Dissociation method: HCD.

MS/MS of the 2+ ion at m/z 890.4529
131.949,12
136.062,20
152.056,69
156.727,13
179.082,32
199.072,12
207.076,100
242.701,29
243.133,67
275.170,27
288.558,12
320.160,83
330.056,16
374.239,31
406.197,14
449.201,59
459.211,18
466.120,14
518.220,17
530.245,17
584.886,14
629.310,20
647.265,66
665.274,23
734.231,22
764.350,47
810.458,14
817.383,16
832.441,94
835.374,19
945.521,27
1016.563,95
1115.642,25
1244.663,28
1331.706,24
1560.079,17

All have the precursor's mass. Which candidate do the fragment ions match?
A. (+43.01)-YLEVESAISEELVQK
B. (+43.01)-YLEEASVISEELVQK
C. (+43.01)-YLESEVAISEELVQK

Option C. Count the b and y ions that match: 11 for A, 9 for B and 14 for C.

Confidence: 99%
Fragment annotation: 179.082 -> a1, 207.076 -> b1, 243.133 -> internal LE, 275.170 -> y2, 320.160 -> b2, 374.239 -> y3, 449.201 -> b3, 518.220 -> b4-H2O, 647.265 -> b5-H2O, 665.274 -> b5, 764.350 -> b6, 817.383 -> b7-H2O, 832.441 -> y7, 835.374 -> b7, 945.521 -> y8, 1016.563 -> y9, 1115.642 -> y10, 1244.663 -> y11, 1331.706 -> y12